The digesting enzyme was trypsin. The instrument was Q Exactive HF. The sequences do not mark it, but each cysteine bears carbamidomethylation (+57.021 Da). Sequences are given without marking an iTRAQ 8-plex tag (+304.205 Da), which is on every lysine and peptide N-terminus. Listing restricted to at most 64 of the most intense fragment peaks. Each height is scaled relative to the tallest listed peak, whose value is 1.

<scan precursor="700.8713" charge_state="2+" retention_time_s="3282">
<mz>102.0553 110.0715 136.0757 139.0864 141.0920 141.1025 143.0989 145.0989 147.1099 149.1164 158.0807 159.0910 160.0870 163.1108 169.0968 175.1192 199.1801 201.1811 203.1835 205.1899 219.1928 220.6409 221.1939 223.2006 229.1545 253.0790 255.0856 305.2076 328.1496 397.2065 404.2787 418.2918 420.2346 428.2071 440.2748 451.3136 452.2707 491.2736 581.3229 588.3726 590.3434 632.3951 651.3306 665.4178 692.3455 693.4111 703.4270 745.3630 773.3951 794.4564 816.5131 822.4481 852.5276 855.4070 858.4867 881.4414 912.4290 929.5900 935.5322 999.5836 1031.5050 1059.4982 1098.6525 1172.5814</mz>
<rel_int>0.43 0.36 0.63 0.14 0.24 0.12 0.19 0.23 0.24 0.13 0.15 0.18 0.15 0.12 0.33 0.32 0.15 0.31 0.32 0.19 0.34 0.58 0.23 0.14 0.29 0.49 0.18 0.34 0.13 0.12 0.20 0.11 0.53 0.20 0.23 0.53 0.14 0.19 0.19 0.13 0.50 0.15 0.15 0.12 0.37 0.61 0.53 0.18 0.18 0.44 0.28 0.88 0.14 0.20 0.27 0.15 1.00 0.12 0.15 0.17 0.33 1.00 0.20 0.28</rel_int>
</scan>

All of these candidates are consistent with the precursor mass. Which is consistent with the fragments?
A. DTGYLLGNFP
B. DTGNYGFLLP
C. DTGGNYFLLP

Answer: B

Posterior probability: 0.99
Assigned peaks:
| m/z | ion |
|---|---|
| 1059.4982 | b7 |
| 912.4290 | b6 |
| 136.0757 | Y immonium |
| 420.2346 | b1 |
| 692.3455 | b4 |
| 305.2076 | whole tag |
| 1031.5050 | a7 |
| 229.1545 | y2 |
| 1172.5814 | b8 |
| 855.4070 | b5 |